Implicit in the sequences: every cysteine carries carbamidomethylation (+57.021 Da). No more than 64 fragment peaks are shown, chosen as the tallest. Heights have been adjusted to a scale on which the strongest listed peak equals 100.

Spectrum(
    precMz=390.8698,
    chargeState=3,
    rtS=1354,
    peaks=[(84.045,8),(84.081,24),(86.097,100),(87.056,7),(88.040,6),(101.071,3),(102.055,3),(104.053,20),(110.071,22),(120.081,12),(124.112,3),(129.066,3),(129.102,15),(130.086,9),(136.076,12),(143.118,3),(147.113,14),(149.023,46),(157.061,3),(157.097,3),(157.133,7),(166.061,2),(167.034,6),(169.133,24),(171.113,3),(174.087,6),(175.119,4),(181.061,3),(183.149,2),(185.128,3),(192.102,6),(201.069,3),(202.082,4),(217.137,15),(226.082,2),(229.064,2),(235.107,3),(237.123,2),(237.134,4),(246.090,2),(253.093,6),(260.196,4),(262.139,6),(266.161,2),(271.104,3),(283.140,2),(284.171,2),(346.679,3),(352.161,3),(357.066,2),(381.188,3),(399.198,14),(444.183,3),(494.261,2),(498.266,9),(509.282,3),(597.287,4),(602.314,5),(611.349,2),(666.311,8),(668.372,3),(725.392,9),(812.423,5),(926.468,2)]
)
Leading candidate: IMNSGGIVHDK
Reliability: 99%
Modified residues: none | Theoretical neutral mass: 1169.5863 Da | Share of listed intensity explained: 60% | Backbone bonds with an ion: 9 of 10 | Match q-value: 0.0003 | Order taken from the database: I1-M2
Fragment assignments:
imm(L/I): 86.10
imm(K-NH3): 84.08
imm(H): 110.07
imm(M): 104.05
a2: 217.14
y1-H2O: 129.10
y1: 147.11
y3: 399.20
y4: 498.27
y1-NH3: 130.09
y7: 725.39
imm(N): 87.06
imm(D): 88.04
internal-HD: 253.09
y2: 262.14
internal-NS-CO: 174.09
y8: 812.42
internal-VH: 237.13
internal-NS: 202.08
internal-GI-CO: 143.12
internal-VHD: 352.16
y3-H2O: 381.19
internal-GI: 171.11
y6: 668.37
internal-MN: 246.09
y5: 611.35
y9: 926.47

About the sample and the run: The sample was prepared from Sparus aurata. The protein sample was treated with trypsin for digestion. Source instrument: Q Exactive.